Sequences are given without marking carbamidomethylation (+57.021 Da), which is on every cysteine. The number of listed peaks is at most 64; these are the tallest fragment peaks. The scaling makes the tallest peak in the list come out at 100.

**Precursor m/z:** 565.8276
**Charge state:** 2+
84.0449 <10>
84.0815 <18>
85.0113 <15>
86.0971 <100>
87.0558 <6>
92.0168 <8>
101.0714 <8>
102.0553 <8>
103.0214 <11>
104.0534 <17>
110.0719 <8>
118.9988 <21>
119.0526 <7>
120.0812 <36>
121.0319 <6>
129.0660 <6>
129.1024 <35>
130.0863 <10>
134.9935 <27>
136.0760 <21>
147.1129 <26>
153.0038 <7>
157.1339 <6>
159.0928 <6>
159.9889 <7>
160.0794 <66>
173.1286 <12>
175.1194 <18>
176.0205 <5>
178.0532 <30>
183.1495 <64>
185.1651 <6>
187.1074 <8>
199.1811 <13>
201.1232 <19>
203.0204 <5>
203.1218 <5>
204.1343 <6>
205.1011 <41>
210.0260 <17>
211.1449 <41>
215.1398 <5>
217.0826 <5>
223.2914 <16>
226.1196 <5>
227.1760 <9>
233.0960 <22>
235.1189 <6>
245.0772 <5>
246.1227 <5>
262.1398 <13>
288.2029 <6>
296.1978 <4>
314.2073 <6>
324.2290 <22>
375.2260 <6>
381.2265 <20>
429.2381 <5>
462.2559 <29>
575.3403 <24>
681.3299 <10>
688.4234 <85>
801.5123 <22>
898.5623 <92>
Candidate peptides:
- MTPILLSLDK (99%)
Formula: C51H91N11O15S
Theoretical neutral mass: 1129.6417 Da
Error: -0.9 ppm
Share of listed intensity explained: 61%
Bond coverage: 8 of 9
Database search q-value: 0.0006
Protein: Sphingoid long chain base kinase 4 (LCB4, Q12246)
Observed mass: 1129.641 Da
Stretches of unproven order: M1-T2
What each peak is:
84.0815 → immonium K-NH3
86.0971 → immonium L/I
104.0534 → immonium M
129.1024 → y1-H2O
130.0863 → y1-NH3
147.1129 → y1
173.1286 → internal LS-CO
183.1495 → internal PI-CO
199.1811 → internal IL-CO
201.1232 → internal LS
205.1011 → a2
211.1449 → internal PI
227.1760 → internal IL
233.0960 → b2
262.1398 → y2
296.1978 → internal LLS-H2O
314.2073 → internal LLS
324.2290 → internal PIL
375.2260 → y3
429.2381 → internal LSLD
462.2559 → y4
575.3403 → y5
688.4234 → y6
801.5123 → y7
898.5623 → y8

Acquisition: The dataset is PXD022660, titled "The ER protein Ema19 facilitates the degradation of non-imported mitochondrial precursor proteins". Species in the dataset: Chlamydomonas reinhardtii and Saccharomyces cerevisiae. Digestion was done with trypsin. Instrument for these spectra: Q Exactive HF. Fragments with a clear isotope pattern were recalculated as singly charged ions.